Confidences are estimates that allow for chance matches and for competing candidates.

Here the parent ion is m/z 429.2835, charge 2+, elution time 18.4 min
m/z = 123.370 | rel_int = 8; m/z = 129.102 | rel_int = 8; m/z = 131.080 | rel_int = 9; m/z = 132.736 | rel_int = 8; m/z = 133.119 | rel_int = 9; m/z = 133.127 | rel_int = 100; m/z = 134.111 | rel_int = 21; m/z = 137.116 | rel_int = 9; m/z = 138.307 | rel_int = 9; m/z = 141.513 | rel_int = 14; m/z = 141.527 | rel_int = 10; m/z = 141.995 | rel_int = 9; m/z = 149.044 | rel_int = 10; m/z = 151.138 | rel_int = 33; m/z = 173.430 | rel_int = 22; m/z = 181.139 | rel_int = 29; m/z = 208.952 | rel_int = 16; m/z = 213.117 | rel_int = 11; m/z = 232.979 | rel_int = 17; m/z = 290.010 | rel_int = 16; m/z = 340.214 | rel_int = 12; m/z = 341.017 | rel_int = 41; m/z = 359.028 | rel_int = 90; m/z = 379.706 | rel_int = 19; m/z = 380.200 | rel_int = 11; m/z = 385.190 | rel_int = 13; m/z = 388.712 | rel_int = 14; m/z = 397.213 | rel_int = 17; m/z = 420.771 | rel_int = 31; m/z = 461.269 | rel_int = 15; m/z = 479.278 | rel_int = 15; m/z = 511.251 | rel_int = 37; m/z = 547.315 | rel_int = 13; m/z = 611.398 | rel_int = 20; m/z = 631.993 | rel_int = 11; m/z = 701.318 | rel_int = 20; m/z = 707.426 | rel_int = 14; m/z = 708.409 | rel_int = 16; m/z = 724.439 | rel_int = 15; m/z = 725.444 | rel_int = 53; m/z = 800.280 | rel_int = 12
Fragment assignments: 133.127 [y1-H2O] | 725.444 [y6] | 151.138 [y1] | 420.771 [parent-NH3++] | 134.111 [y1-NH3] | 611.398 [y5] | 708.409 [y6-NH3] | 461.269 [y4-H2O] | 479.278 [y4] | 707.426 [b6]
Potential peptides:
1) K(+4.03)NK(+4.03)DNVK(+4.03) (99%)
Molecular formula: C35H52[2H]12N12O12 | Mass error: +0.5 ppm | Cleavages seen: 4 of 6 | Protein: Large ribosomal subunit protein eL38 (RPL38, P63173) | Protein positions: 27-33 | Organism: Homo sapiens | Precursor neutral mass: 856.552 Da | Order taken from the database: D4-V6

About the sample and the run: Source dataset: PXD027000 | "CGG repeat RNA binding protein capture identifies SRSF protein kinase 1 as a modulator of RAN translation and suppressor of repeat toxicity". Source species: Homo sapiens. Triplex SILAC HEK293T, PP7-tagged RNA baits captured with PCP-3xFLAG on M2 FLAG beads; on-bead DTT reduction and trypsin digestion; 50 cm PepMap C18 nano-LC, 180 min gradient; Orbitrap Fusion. Recorded for this sample: strain: HEK293T; material: cells; extract: FLAG pull-down of PP7-tagged RNA. The sample was digested using trypsin. Fragmentation was carried out by HCD, with Orbitrap Fusion as the instrument.